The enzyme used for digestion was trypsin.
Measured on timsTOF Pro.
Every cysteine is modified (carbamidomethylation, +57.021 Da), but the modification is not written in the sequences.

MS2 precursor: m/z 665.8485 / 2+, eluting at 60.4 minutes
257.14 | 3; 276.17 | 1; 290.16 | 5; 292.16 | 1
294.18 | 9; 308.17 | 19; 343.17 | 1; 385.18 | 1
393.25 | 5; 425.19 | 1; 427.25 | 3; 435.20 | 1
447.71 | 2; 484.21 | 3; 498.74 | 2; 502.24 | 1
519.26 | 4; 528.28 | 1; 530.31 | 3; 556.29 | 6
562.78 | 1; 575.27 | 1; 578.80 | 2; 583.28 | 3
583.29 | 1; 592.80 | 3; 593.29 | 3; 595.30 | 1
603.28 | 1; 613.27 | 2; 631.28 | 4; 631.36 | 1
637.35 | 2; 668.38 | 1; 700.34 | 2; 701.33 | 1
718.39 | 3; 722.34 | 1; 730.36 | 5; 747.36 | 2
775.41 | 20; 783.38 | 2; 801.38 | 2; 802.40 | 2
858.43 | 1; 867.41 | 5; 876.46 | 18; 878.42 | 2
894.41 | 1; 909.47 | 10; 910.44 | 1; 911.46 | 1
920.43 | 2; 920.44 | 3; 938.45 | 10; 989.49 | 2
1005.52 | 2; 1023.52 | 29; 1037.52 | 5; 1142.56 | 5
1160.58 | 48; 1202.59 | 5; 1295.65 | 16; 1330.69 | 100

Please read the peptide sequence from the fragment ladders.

The neutral mass calculated from the precursor m/z 665.8485 and charge 2+ is 1329.682 Da.

y series, C-terminal residue first, counted from water plus a proton (19.018):
y2 294.18: +275.16 = maybe F + K; order not shown
y3 393.25: +99.07 = V
y4 530.31: +137.06 = H
y5 631.36: +101.05 = T
y6 718.39: +87.03 = S
y7 775.41: +57.02 = G
y8 876.46: +101.05 = T
y9 1023.52: +147.06 = F
y10 1160.58: +137.06 = H
The whole peptide (MH+) lies 170.11 above the last y ion, matching maybe A + V, or G + L/I; order not shown

Series: b; read from: N-terminus; start: a proton (1.007):
b 308.17: +307.16 = unidentified residues
b 556.29: +248.12 = maybe F + T; order not shown
b 700.34: +144.05 = maybe G + S; order not shown
b 801.38: +101.04 = T
b 938.45: +137.07 = H
b 1037.52: +99.07 = V
From the last b ion up to MH+ less water: 275.16 = maybe F + K; order not shown

Result: [gap 170.11]HFTGSTHV[gap 275.16], incomplete where a mass is shown.

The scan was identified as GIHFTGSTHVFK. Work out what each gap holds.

- GI: calculated 170.106, observed 170.11
- FK: calculated 275.163, observed 275.16
Its calculated mass is 1329.683 Da, and the precursor gives 1329.682.

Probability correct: 99%
Peak labels: y2-H2O = 276.17 | b3-H2O = 290.16 | y2 = 294.18 | b3 = 308.17 | y3 = 393.25 | b10^2+ = 519.26 | y4 = 530.31 | b5 = 556.29 | b11^2+ = 592.80 | b6-H2O = 595.30 | y5 = 631.36 | y11^2+ = 637.35 | b7 = 700.34 | y6 = 718.39 | y7 = 775.41 | b8-H2O = 783.38 | b8 = 801.38 | y8-H2O = 858.43 | y8 = 876.46 | b9-H2O = 920.44 | b9 = 938.45 | y9-H2O = 1005.52 | y9 = 1023.52 | b10 = 1037.52 | y10-H2O = 1142.56 | y10 = 1160.58 | prec = 1330.69